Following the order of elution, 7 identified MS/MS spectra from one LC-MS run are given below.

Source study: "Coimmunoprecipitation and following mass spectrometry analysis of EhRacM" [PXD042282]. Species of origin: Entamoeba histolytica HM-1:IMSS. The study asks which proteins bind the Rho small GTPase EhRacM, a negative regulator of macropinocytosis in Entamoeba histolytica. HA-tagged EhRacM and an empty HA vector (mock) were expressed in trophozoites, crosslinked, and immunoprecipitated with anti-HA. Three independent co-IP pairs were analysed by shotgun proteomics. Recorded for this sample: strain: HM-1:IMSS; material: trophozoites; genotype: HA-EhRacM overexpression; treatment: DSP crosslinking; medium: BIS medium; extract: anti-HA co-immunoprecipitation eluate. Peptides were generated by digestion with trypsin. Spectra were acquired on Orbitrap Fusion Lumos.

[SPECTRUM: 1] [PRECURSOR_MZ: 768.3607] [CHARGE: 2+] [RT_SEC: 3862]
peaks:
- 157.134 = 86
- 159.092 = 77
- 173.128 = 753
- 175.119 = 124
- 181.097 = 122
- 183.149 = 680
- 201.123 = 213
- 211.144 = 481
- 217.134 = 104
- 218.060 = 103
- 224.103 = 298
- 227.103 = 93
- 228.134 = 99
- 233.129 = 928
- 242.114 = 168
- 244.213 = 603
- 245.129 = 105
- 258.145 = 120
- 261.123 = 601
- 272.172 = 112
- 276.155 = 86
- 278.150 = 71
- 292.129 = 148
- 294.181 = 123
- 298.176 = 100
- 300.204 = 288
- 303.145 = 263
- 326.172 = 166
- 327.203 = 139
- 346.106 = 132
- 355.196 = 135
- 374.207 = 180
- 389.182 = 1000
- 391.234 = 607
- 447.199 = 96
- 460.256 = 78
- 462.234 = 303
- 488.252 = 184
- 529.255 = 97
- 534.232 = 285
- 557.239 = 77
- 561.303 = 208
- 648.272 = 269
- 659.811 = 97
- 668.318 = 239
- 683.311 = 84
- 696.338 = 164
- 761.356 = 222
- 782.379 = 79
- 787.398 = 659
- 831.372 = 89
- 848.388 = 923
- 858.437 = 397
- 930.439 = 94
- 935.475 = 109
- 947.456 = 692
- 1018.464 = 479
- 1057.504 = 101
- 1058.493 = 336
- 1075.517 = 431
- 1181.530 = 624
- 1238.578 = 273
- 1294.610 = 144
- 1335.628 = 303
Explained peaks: 276.16: y2; 462.23: y3; 561.30: y4; 787.40: y6; 858.44: y7; 1018.46: y8; 1181.53: y9; 1294.61: y10; 696.34: y11^2+; 242.11: b3; 355.20: b4; 258.15: y2-18; 224.10: b3-18; 327.20: a4; 298.18: internal SPL; 326.17: internal PEV; 374.21: internal PLY; 159.09: imm. W
Best hit: GSPLYC(+57.02)APEVWEK - 99%
Bonds covered: 9 of 12
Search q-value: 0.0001

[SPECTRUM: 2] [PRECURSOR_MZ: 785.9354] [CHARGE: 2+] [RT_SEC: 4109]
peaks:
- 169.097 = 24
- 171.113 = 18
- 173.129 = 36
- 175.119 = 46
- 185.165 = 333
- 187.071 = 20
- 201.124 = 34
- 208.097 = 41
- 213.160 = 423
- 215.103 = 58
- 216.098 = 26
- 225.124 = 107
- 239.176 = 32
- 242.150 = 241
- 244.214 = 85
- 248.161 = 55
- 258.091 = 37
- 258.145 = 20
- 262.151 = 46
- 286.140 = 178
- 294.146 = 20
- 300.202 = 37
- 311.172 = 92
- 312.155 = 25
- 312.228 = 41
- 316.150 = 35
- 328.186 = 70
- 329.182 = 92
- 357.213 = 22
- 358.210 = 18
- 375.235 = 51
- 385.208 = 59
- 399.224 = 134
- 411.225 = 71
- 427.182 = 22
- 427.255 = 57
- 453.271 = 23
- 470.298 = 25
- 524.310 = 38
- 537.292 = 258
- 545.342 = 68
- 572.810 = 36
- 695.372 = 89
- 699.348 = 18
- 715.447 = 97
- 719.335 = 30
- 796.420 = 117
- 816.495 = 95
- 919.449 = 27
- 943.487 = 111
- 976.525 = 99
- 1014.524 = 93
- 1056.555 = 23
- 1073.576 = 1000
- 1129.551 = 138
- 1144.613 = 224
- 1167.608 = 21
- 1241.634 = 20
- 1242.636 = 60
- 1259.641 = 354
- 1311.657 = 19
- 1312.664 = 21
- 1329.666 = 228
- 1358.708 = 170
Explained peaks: 175.12: y1; 262.15: y2; 375.24: y3; 545.34: y5; 715.45: y7; 816.50: y8; 976.53: y9; 1073.58: y10; 537.29: y10^2+; 1144.61: y11; 572.81: y11^2+; 1259.64: y12; 1358.71: y13; 213.16: b2; 312.23: b3; 427.26: b4; 358.21: y3-17; 1056.56: y10-17; 1241.63: y12-18; 185.17: a2; 169.10: internal AP; 171.11: internal GL; 173.13: internal IS-28; 187.07: internal DA; 201.12: internal IS; 215.10: internal VD; 258.09: internal PC(+57.02); 286.14: internal VDA; 328.19: internal LVD; 399.22: internal LVDA
Best hit: VLVDAPC(+57.02)TGLGIISR - 99%
Bonds covered: 11 of 14
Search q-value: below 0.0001
Likely interfering peptide: LQSLDAFTGNLYTK, charge 2, m/z 785.91; its peaks: 242.15: b2; 248.16: y2; 329.18: b3; 411.23: y3; 524.31: y4; 695.37: y6; 796.42: y7; 943.49: y8; 1014.52: y9; 1129.55: y10; 1242.64: y11; 1329.67: y12

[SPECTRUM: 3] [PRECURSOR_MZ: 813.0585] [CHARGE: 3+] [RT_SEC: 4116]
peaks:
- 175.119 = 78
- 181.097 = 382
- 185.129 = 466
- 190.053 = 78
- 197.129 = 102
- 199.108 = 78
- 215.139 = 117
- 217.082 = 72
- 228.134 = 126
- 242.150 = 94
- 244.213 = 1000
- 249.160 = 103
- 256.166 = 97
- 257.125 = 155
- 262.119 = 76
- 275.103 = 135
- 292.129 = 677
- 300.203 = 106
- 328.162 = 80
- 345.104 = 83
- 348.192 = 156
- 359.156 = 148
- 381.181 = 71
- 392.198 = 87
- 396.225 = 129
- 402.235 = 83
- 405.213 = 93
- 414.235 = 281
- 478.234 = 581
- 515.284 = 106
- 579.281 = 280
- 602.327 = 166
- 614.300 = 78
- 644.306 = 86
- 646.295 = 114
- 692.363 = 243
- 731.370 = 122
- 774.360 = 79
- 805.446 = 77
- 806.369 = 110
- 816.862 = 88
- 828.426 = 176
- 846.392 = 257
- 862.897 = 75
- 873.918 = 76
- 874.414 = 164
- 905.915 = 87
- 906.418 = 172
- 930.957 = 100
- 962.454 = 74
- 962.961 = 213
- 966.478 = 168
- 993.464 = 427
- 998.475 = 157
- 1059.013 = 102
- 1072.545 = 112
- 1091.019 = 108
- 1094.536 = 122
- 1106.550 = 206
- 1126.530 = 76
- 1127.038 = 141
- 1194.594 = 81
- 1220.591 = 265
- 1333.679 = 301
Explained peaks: 381.18: y3; 478.23: y4; 579.28: y5; 692.36: y6; 805.45: y7; 185.13: b2; 348.19: b3; 828.43: b7; 1072.55: b9; 816.86: b14^2+; 414.24: y4-64; 515.28: y5-64; 345.10: internal DND
Best hit: ALYIEHTPFSEDNDLLTPSM(+15.99)K - 90%
Bonds covered: 9 of 20
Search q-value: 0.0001

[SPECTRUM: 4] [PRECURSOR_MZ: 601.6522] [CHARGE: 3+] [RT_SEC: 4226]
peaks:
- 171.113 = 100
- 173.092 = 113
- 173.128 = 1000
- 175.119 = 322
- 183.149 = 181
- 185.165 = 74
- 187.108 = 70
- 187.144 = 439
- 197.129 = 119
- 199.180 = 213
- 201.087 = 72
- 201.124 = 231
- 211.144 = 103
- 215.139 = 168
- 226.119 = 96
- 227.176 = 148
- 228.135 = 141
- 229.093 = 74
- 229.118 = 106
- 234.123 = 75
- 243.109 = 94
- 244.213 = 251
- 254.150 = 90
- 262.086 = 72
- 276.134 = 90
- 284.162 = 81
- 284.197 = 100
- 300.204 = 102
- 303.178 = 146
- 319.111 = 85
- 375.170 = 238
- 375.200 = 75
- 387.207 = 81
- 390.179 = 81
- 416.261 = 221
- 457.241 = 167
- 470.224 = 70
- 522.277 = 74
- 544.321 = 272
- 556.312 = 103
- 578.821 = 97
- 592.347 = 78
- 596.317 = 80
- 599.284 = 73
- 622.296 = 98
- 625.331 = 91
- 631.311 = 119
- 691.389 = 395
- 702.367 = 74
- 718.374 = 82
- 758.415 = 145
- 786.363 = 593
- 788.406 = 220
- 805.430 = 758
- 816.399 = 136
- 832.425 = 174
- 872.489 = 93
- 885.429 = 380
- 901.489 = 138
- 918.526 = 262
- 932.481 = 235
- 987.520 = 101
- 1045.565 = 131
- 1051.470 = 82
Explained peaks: 175.12: y1; 303.18: y2; 416.26: y3; 544.32: y4; 691.39: y5; 805.43: y6; 918.53: y7; 457.24: b4; 556.31: b5; 786.36: b7; 885.43: b8; 788.41: y6-17; 901.49: y7-17; 226.12: b2-17; 375.20: internal LNF; 390.18: internal NFQ
Best hit: NKDVVDDVLNFQIQR - 99%
Bonds covered: 10 of 14
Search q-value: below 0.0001

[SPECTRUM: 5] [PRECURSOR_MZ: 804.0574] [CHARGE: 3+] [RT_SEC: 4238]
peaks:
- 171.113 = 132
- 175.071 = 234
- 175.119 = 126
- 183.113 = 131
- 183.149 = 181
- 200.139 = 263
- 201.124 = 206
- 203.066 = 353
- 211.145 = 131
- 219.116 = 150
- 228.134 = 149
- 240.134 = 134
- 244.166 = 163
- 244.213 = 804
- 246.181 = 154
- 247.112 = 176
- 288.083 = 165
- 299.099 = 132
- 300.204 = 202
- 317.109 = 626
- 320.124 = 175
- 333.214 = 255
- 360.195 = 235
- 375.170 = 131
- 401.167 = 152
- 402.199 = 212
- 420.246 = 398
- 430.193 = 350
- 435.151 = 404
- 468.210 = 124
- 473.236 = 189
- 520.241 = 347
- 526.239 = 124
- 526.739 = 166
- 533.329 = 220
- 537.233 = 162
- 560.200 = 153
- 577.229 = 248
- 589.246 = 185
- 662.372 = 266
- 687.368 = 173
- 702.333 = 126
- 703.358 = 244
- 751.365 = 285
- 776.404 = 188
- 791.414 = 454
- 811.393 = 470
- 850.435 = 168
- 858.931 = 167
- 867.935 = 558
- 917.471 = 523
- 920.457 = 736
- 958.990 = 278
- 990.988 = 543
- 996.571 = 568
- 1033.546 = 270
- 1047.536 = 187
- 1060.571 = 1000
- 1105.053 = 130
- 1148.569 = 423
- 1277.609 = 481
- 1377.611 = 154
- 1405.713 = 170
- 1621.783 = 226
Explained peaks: 246.18: y2; 333.21: y3; 420.25: y4; 533.33: y5; 662.37: y6; 791.41: y7; 920.46: y8; 1033.55: y9; 1148.57: y10; 1277.61: y11; 1405.71: y12; 703.36: y12^2+; 1621.78: y14; 811.39: y14^2+; 867.94: y15^2+; 917.47: y16^2+; 990.99: y17^2+; 1047.54: y18^2+; 203.07: b2; 317.11: b3; 430.19: b4; 577.23: b5; 1377.61: b12; 858.93: y15-18^2+; 958.99: y17-64^2+; 299.10: b3-18; 560.20: b5-17; 175.07: a2; 402.20: a4; 183.11: internal LS-18; 200.14: internal NL-28; 201.12: internal LS; 219.12: internal M(+15.99)V-28; 228.13: internal NL; 247.11: internal M(+15.99)V; 360.20: internal LM(+15.99)V; 375.17: internal NLM(+15.99)
Best hit: SDNLM(+15.99)VLSEKEDIEEELSSVK - 99%
Bonds covered: 17 of 20
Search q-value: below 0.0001
Likely interfering peptide: FGDDLPLVTINEM(+15.99)K, charge 2, m/z 804.40; its peaks: 320.12: b3; 435.15: b4; 537.23: y4; 751.37: y6; 850.44: y7; 1060.57: y9

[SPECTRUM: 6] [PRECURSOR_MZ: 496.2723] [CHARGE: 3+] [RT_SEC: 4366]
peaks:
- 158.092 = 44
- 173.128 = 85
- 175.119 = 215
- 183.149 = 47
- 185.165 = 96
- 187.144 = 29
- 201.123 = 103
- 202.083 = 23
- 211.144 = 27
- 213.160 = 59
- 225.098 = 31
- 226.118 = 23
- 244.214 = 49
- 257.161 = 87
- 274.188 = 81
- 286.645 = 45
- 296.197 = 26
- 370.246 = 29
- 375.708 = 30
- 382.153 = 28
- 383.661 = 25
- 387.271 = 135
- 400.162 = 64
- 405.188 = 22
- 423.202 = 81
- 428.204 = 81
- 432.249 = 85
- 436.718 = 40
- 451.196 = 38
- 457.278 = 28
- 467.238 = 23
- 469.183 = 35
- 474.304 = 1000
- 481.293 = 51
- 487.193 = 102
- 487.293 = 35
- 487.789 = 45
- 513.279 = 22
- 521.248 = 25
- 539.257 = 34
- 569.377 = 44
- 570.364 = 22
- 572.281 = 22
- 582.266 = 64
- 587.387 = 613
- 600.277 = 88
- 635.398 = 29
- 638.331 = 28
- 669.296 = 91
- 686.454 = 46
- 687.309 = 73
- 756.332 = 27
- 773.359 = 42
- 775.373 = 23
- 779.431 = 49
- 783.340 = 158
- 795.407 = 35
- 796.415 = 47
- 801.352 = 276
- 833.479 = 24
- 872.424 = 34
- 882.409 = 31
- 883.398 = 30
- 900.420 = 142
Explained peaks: 175.12: y1; 274.19: y2; 387.27: y3; 474.30: y4; 587.39: y5; 686.45: y6; 400.16: b3; 487.19: b4; 600.28: b5; 687.31: b6; 801.35: b7; 900.42: b8; 158.09: y1-17; 257.16: y2-17; 370.25: y3-17; 457.28: y4-17; 569.38: y5-18; 570.36: y5-17; 382.15: b3-18; 469.18: b4-18; 582.27: b5-18; 669.30: b6-18; 783.34: b7-18; 882.41: b8-18; 883.40: b8-17; 572.28: a5; 773.36: a7; 872.42: a8; 173.13: internal SL-28; 185.17: internal VL-28; 201.12: internal SL; 202.08: internal SN; 213.16: internal VL; 225.10: internal HS
Best hit: FDHSLSNVLSLVR - 99%
Bonds covered: 10 of 12
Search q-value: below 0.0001

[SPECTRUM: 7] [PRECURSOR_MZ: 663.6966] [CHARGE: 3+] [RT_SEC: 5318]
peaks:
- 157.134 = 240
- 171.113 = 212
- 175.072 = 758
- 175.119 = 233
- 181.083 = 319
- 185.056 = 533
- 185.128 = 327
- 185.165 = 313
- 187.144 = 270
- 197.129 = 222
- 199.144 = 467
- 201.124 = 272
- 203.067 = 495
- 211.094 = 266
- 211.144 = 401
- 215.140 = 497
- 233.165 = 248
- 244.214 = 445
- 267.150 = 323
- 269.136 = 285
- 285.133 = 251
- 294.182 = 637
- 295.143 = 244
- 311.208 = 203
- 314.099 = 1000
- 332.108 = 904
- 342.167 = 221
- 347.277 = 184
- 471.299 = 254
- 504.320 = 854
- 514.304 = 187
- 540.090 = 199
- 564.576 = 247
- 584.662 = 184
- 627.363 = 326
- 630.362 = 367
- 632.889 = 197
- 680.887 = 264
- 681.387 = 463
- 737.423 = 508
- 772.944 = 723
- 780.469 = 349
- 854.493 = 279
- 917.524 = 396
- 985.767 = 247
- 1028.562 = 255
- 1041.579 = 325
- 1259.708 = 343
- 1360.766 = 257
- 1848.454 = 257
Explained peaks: 294.18: y2; 504.32: y4; 780.47: y6; 917.52: y7; 1259.71: y10; 630.36: y10^2+; 1360.77: y11; 680.89: y11^2+; 737.42: y12^2+; 772.94: y13^2+; 203.07: b2; 332.11: b3; 1028.56: y8-17; 185.06: b2-18; 314.10: b3-18; 175.07: a2; 157.13: internal LA-28; 185.13: internal LA; 187.14: internal LT-28; 197.13: internal LT-18; 211.14: internal LP; 215.14: internal LT; 471.30: internal LPLF
Best hit: DSELALTTLQHYLPLFK - 99%
Bonds covered: 10 of 16
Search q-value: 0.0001